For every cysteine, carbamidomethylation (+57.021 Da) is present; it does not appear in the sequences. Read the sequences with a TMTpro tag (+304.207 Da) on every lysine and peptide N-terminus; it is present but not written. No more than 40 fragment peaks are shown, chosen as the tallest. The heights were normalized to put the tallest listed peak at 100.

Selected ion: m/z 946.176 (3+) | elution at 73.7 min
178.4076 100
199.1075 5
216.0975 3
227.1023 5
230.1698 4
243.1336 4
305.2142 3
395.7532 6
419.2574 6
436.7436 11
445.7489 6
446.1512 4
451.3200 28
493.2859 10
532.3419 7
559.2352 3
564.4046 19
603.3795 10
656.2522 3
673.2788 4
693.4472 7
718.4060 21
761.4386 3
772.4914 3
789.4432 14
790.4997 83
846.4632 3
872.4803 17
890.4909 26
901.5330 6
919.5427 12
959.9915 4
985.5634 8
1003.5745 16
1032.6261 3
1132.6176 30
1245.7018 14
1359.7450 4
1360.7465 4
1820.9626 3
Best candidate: NLADATIEINTDDNLEPELK
Match probability: 99%
Explained intensity: 70%
Bond coverage: 16 of 19
Protein match: von Willebrand factor A domain-containing protein 8 (VWA8, A3KMH1)
Labelled peaks:
178.4076 100 ?
199.1075 5 internal-EP-CO
216.0975 3 internal-NT
227.1023 5 internal-EP
230.1698 4 ?
243.1336 4 internal-IE
305.2142 3 tag ion
395.7532 6 y4++
419.2574 6 b1+
436.7436 11 ?
445.7489 6 ?
446.1512 4 internal-NTDD
451.3200 28 y1+
493.2859 10 ?
532.3419 7 b2+
559.2352 3 ?
564.4046 19 y2+
603.3795 10 b3+
656.2522 3 ?
673.2788 4 ?
693.4472 7 y3+
718.4060 21 b4+
761.4386 3 ?
772.4914 3 y4-H2O+
789.4432 14 b5+
790.4997 83 y4+
846.4632 3 ?
872.4803 17 b6-H2O+
890.4909 26 b6+
901.5330 6 y5-H2O+
919.5427 12 y5+
959.9915 4 ?
985.5634 8 b7-H2O+
1003.5745 16 b7+
1032.6261 3 y6+
1132.6176 30 b8+
1245.7018 14 b9+
1359.7450 4 b10+
1360.7465 4 b10+ isotope
1820.9626 3 ?

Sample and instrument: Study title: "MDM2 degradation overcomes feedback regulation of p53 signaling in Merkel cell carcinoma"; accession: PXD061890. The biological source of the sample is Homo sapiens. Proteins were digested with trypsin. Fragmentation by HCD; spectra measured on Orbitrap Fusion Lumos.